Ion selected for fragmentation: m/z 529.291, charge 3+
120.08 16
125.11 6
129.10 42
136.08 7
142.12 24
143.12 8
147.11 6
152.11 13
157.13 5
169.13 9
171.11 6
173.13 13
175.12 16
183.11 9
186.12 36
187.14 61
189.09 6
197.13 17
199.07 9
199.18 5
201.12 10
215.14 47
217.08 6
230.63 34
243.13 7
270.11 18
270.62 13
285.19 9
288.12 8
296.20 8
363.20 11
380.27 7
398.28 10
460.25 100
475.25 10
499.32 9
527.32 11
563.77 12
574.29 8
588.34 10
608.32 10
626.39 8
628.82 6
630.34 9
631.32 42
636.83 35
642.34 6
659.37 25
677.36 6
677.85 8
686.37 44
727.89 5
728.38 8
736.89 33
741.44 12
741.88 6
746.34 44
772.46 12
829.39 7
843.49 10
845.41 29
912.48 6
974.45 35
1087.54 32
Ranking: {"LTVGKLEVDGNPSTR": "confident"}
Modified residues: none
Elemental formula: C67H116N20O24
Calculated mass: 1584.8471 Da
Intensity explained: 67%
Bonds covered: 13 of 14
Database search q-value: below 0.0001
Interpreted peaks: 173.13 internal TV-CO, 175.12 y1, 183.11 internal TV-H2O, 186.12 internal GK, 187.14 a2, 189.09 internal ST, 197.13 b2-H2O, 201.12 internal TV, 215.14 b2, 230.63 y4(2+), 243.13 internal LE, 285.19 internal VGK, 296.20 b3-H2O, 363.20 y3, 398.28 internal VGKL, 460.25 y4, 499.32 b5, 574.29 y5, 608.32 y11(2+), 631.32 y6, 636.83 y12(2+), 677.36 y13-H2O(2+), 677.85 y13-NH3(2+), 686.37 y13(2+), 727.89 y14-H2O(2+), 728.38 y14-NH3(2+), 736.89 y14(2+), 746.34 y7, 845.41 y8, 974.45 y9, 1087.54 y10

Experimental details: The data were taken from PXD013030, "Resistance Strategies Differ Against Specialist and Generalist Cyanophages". The sample: organism: Synechococcus; treatment: cyanophage infection. The digesting enzyme was trypsin. The spectra come from Q Exactive, and fragmentation was by HCD.